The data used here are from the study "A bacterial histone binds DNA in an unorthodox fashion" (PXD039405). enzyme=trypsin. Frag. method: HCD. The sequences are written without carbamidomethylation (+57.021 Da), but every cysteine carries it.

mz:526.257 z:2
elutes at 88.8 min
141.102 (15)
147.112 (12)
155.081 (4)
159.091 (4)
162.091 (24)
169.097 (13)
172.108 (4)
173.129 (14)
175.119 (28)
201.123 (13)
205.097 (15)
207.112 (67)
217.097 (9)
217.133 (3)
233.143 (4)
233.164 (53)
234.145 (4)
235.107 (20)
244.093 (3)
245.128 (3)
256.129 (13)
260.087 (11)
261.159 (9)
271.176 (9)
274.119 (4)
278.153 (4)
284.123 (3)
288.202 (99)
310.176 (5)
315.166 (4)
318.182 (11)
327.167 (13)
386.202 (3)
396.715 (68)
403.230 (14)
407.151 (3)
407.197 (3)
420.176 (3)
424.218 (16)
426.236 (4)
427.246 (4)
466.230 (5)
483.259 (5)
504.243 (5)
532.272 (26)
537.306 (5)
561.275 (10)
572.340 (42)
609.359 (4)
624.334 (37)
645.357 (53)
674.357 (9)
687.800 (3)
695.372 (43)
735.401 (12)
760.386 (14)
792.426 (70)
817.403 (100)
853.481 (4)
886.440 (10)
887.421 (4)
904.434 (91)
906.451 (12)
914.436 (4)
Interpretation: FSGDLEDLR, 0.99
Mods: none; Formula: C45H70N12O17; Theoretical neutral mass: 1050.4982 Da; Intensity explained: 47%; Bonds covered: 8 of 8; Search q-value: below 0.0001; Observed mass: 1050.499 Da; Order not fixed by the main ion series: none
Labelled peaks: 175.119 -> y1; 207.112 -> a2; 217.097 -> b2-H2O; 235.107 -> b2; 260.087 -> internal SGD; 271.176 -> y2-NH3; 274.119 -> b3-H2O; 288.202 -> y2; 386.202 -> y3-NH3; 403.230 -> y3; 407.151 -> b4; 532.272 -> y4; 645.357 -> y5; 760.386 -> y6; 817.403 -> y7; 904.434 -> y8